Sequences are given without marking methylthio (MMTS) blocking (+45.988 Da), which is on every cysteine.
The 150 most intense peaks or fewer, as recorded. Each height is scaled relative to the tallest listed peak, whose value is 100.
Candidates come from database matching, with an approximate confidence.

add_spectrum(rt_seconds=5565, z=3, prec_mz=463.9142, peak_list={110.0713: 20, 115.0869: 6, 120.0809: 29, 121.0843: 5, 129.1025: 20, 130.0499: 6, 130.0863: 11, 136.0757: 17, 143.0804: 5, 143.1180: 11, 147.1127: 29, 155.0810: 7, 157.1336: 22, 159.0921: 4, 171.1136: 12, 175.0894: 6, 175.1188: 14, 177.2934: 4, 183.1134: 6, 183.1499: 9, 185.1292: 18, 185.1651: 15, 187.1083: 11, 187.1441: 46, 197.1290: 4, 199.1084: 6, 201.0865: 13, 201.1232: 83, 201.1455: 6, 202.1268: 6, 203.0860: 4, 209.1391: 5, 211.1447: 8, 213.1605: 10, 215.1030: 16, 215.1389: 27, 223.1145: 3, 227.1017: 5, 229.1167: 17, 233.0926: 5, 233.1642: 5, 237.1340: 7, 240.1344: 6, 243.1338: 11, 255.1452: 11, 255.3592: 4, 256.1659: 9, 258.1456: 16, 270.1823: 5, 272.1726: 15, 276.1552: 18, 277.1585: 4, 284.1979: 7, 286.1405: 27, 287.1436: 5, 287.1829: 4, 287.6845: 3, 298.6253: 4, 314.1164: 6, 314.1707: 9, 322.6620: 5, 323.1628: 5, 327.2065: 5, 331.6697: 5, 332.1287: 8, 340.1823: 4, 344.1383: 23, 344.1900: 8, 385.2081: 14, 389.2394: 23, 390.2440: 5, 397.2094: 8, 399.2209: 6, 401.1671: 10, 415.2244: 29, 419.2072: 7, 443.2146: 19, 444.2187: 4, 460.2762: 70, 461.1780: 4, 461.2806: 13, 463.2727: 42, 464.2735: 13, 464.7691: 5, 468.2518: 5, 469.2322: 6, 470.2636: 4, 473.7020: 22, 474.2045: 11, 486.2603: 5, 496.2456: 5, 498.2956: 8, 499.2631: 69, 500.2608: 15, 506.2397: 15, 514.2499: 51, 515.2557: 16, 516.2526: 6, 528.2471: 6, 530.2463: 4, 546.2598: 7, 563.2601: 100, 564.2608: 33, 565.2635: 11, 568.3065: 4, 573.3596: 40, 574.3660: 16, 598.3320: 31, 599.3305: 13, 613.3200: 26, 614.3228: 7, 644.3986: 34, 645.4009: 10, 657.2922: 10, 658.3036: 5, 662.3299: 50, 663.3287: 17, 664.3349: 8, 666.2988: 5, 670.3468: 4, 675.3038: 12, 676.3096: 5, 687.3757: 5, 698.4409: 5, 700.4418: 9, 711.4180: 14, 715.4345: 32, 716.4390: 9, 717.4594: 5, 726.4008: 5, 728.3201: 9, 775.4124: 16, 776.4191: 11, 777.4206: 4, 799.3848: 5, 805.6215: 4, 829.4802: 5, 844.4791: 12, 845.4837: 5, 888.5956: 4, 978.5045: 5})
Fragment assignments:
147.1127  y1
276.1552  y2
389.2394  y3
460.2762  y4
573.3596  y5
287.1829  y5^2
644.3986  y6
715.4345  y7
844.4791  y8
215.1389  b2
546.2598  b5
675.3038  b6
129.1025  y1-H2O
130.0863  y1-NH3
258.1456  y2-H2O
197.1290  b2-H2O
397.2094  b4-H2O
528.2471  b5-H2O
657.2922  b6-H2O
187.1441  a2
256.1659  internal AAL
314.1164  internal EAM-H2O
314.1707  internal LEA
332.1287  internal EAM
385.2081  internal EAAL
277.1585  y2 iso1
390.2440  y3 iso1
461.2806  y4 iso1
574.3660  y5 iso1
645.4009  y6 iso1
676.3096  b6 iso1
716.4390  y7 iso1
845.4837  y8 iso1
ID: TLEAMEAALALEK
Assignment confidence: 99%
Alternative assignments: none close
Calculated mass: 1388.7221 Da
Mass error: -1.0 ppm
Bond coverage: 9 of 12
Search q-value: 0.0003
Order not shown by the fragments: T1-L2, E3-M5

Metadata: The biological material was derived from Rattus norvegicus. The sample: strain: BXH6 recombinant inbred; material: liver; genotype: Tuft1 nonsense mutant. For digestion, trypsin was used. Note that the data were acquired on Orbitrap Exploris 480 with HCD fragmentation.